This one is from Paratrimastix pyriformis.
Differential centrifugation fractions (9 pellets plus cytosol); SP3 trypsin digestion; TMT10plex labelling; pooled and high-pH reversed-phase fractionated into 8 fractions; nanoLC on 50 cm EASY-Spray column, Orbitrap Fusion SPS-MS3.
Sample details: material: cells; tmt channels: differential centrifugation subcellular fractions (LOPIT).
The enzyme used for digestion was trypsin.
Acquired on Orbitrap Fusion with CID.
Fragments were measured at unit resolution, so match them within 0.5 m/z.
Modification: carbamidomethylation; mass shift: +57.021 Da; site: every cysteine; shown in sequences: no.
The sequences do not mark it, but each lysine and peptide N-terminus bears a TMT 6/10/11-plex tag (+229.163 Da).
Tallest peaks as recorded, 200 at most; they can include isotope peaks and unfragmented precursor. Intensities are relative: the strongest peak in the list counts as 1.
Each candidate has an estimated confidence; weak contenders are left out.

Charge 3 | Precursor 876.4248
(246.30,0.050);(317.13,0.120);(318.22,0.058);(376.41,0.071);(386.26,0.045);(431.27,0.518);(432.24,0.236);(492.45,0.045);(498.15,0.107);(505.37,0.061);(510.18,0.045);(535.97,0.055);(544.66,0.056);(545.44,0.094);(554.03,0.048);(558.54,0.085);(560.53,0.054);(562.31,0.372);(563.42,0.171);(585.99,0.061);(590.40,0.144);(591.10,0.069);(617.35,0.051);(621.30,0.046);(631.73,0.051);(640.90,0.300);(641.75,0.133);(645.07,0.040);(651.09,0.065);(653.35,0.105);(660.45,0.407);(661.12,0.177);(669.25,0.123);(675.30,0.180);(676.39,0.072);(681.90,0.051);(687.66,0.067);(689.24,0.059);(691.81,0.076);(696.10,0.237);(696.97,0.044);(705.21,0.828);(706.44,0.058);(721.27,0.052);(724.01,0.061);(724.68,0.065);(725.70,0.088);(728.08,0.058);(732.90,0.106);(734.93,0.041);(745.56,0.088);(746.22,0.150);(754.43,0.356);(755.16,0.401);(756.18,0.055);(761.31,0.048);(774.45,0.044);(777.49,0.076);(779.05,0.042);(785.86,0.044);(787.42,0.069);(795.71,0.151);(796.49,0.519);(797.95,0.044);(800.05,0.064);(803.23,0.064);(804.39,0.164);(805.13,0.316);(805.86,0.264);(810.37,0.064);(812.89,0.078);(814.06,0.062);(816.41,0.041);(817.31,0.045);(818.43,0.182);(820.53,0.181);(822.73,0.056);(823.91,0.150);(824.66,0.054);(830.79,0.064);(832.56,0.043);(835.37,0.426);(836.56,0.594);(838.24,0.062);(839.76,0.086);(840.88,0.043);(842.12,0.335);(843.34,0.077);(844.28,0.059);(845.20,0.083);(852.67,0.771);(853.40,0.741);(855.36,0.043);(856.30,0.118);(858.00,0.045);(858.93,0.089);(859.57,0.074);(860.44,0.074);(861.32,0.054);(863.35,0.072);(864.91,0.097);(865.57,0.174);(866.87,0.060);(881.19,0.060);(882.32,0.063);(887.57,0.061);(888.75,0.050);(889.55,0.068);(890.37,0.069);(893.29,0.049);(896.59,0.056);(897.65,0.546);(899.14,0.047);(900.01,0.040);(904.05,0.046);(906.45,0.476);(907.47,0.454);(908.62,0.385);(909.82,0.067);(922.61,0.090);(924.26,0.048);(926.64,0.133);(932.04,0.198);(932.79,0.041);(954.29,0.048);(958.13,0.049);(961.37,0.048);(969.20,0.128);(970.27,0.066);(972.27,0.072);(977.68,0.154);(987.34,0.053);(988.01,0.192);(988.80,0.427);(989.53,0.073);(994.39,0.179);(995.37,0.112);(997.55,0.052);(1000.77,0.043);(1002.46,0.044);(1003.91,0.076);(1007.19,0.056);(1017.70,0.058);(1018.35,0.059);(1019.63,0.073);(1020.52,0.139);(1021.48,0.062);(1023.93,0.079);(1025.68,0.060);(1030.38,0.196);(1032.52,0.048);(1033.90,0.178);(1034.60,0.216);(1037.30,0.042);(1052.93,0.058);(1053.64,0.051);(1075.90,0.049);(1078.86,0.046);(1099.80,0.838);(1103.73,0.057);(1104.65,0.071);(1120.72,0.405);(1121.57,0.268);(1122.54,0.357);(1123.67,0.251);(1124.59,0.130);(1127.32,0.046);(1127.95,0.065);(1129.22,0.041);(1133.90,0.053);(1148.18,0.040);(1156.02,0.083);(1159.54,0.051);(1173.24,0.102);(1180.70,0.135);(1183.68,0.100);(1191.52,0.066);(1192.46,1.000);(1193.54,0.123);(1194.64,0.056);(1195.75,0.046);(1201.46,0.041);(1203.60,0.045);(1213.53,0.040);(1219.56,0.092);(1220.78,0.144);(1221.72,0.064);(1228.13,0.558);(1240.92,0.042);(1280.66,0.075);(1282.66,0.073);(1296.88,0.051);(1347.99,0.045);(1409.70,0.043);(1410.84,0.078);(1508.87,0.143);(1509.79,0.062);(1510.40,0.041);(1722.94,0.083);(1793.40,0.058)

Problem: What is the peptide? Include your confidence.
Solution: CFNDDIQGTGAVTLACLMNAAR
ID confidence: 99%

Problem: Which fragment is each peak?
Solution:
317.13,y3
431.27,y4
562.31,y5
563.42,y5 M+1
590.40,b8^2
640.90,b9^2
675.30,y6
676.39,y6 M+1
705.21,b11^2
745.56,b12-H2O^2
754.43,b12^2
805.13,b13^2
818.43,y7-NH3
835.37,y7
852.67,b14-H2O^2
853.40,a5
863.35,b5-H2O
906.45,y8
922.61,y18-H2O^2
988.80,y19^2
994.39,b6
995.37,b6 M+1
1019.63,y9
1033.90,b17^2
1120.72,y10
1121.57,y10 M+1
1122.54,b7
1123.67,b7 M+1
1156.02,b19^2
1219.56,y11
1280.66,b9

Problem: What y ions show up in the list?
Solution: y3, y4, y5, y6, y7, y8, y9, y10, y11 and y19.